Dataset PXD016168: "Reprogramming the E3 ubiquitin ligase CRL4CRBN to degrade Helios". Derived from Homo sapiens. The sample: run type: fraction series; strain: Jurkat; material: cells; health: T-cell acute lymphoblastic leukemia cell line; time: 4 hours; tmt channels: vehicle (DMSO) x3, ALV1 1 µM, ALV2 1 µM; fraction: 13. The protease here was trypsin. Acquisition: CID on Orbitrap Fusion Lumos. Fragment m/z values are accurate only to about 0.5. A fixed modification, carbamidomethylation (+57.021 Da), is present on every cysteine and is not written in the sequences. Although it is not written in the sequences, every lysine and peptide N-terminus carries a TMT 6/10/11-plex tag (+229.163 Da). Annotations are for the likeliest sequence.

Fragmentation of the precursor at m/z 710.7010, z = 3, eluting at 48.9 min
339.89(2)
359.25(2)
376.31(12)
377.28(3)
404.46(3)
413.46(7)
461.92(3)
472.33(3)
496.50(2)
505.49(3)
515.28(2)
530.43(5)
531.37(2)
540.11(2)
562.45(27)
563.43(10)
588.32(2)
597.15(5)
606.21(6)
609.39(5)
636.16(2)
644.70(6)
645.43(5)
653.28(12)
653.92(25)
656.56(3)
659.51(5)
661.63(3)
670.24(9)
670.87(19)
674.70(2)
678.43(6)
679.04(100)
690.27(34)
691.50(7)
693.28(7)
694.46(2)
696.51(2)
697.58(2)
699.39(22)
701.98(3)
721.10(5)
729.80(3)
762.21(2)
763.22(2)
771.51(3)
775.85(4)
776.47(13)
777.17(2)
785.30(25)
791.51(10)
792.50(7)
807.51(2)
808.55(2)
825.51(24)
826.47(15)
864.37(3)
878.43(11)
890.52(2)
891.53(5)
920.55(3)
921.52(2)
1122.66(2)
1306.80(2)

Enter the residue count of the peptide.
14 residues.

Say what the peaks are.
376.31 y1; 377.28 y1 isotope; 461.92 b6^2+; 472.33 b2; 505.49 b7^2+; 562.45 y2; 563.43 y2 isotope; 609.39 b3; 653.28 y9^2+; 670.24 b10^2+; 678.43 b4-H2O; 690.27 y3; 696.51 b4; 721.10 b11^2+; 785.30 b12^2+; 791.51 y4; 807.51 b5-H2O; 825.51 b5; 826.47 b5 isotope; 920.55 y5

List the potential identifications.
ELHSEPSSNETQWK (prob. 0.99)